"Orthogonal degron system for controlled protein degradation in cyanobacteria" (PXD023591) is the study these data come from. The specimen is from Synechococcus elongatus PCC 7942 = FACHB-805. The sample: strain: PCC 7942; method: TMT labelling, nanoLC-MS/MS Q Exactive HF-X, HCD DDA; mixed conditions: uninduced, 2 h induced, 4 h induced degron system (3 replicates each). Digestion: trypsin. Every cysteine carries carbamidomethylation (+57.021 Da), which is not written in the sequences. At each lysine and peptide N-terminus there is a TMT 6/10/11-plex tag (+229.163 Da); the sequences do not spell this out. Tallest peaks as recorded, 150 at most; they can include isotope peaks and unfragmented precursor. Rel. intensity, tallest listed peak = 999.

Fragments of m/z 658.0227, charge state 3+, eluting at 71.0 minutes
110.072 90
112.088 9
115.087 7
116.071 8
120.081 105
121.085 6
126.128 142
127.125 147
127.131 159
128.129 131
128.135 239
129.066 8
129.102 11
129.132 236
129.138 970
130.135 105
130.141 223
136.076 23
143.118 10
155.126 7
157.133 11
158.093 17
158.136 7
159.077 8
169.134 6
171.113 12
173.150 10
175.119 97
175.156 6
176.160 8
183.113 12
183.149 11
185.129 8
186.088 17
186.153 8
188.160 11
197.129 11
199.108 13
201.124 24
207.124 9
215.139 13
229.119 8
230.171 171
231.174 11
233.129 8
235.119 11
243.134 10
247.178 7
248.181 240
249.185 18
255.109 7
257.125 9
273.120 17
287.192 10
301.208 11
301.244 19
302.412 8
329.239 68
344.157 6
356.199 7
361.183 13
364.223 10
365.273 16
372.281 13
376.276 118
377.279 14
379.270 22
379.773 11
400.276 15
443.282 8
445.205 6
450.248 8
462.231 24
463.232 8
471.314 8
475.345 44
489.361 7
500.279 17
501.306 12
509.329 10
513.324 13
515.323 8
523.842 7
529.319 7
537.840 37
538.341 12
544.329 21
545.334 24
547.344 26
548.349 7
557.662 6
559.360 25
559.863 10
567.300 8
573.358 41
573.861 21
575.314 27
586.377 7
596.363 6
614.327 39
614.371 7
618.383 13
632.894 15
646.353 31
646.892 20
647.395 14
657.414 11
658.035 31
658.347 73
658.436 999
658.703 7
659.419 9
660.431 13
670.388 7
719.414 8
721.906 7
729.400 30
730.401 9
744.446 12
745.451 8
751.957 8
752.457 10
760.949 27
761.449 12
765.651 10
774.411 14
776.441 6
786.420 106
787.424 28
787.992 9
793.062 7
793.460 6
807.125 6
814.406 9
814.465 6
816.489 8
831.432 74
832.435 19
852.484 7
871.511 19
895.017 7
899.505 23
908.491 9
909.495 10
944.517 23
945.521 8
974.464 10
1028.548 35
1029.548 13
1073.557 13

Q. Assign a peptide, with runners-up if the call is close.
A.
* VPSTDGLELGQALTADR 99%

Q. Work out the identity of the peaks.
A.
112.088  immonium R-NH3
126.128  tag reporter
127.125  tag reporter
127.131  tag reporter
128.129  tag reporter
128.135  tag reporter
129.132  tag reporter
129.138  tag reporter
130.135  tag reporter
130.141  tag reporter
158.093  y1-NH3
175.119  y1
230.171  intact tag
231.174  intact tag isotope
257.125  internal-GQA
273.120  y2-NH3
301.244  a1
329.239  b1
344.157  y3-NH3
361.183  y3
445.205  y4-NH3
462.231  y4
463.232  y4 isotope
513.324  b3
575.314  y5
586.377  a4
596.363  b4-H2O
614.371  b4
646.353  y6
729.400  b5
730.401  b5 isotope
774.411  y7
786.420  b6
787.424  b6 isotope
814.406  y8-NH3
831.432  y8
832.435  y8 isotope
871.511  a7
899.505  b7
944.517  y9
945.521  y9 isotope
1028.548  b8
1029.548  b8 isotope
1073.557  y10

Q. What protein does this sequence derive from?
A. Large ribosomal subunit protein uL3 (rplC, Q31L07), residues 85 to 101.

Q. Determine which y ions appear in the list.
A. y1, y3, y4, y5, y6, y7, y8, y9 and y10.

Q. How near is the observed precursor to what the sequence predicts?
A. The m/z should be 658.0231 in theory, so the error is -0.7 ppm.